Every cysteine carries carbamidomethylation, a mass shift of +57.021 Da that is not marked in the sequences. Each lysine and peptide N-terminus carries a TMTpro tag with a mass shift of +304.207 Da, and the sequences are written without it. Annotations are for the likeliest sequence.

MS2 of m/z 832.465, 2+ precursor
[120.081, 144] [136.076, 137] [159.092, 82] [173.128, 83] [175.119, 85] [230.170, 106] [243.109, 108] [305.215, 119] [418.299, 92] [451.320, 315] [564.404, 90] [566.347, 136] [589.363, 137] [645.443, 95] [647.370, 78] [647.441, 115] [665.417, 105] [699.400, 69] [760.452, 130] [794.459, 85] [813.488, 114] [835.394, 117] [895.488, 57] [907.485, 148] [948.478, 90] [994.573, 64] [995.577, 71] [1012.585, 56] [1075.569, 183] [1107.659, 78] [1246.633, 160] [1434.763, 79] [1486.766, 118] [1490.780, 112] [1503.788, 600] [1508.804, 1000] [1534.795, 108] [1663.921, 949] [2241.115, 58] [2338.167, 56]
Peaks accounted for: 175.12 is y1 +R, 1075.57 is y8, 1246.63 is y10 +GN, 418.30 is b1 +L, 589.36 is b3 +GN, 1663.92 is parent, 120.08 is imm F, 159.09 is imm W, 305.22 is whole tag
First choice: LGNPFLTQWQR - 90%
Chemical formula: C71[13C]7H119N19[15N]2O19
Calculated monoisotopic mass: 1662.9167 Da
Backbone bonds with an ion: 3 of 10
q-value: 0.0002
Neutral mass: 1662.915 Da

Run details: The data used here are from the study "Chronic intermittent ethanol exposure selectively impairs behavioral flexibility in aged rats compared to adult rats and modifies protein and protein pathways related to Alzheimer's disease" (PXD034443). Sample source (organism): Rattus norvegicus. Experimental condition: material: hippocampus; time: young adult (8 weeks old at start); tmt mix: ethanol gavage and water gavage rats; fraction: 22. The digest was prepared with trypsin. The instrument in this experiment was Q Exactive HF.